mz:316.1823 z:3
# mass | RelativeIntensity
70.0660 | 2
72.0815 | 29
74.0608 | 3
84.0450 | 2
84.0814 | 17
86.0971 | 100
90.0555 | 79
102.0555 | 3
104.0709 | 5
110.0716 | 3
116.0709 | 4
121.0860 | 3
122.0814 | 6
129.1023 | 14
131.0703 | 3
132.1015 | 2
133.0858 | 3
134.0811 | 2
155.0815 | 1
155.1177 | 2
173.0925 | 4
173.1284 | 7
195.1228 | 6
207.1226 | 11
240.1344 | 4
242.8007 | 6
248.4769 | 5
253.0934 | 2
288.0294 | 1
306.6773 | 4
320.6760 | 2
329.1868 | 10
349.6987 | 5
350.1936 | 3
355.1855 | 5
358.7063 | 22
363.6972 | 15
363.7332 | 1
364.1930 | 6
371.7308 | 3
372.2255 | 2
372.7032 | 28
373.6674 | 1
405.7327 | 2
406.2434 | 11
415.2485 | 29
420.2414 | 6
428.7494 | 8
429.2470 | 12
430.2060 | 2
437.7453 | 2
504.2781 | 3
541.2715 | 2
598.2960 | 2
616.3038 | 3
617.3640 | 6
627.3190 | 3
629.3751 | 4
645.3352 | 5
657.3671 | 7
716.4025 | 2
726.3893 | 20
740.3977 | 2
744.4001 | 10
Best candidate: KERSGVSLA (confidence 0.90)
Modified residues: none | Formula: C39H71N13O14 | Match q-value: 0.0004 | Precursor neutral mass: 945.525 Da
Marked peaks:
72.08	immonium V
84.05	immonium E-18
84.08	immonium K-17
86.10	immonium L/I
90.06	y1
102.06	immonium E
240.13	b2-18
320.68	b6-17^2+
329.19	b6^2+
363.70	b7-18^2+
364.19	b7-17^2+
372.70	b7^2+
420.24	b8-18^2+
429.25	b8^2+
430.21	internal ERSG
541.27	b5-17
629.38	a6
657.37	b6
716.40	a7
726.39	b7-18
744.40	b7

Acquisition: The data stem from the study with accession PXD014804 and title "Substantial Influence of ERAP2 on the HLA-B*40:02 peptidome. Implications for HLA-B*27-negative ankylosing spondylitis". Sample organism: Homo sapiens. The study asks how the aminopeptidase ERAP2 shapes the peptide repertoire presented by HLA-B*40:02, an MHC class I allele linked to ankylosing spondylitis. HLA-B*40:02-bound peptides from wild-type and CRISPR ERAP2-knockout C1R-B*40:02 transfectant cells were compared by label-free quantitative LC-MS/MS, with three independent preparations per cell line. Sample details: strain: HMy2.C1R transfected with HLA-B*40:02; material: B lymphoblastoid cells; extract: HLA class I-bound peptides (W6/32 immunoaffinity, acid elution). Proteolytic digestion was not part of the sample preparation. The peptide ions were fragmented by HCD; the mass spectrometer was Q Exactive.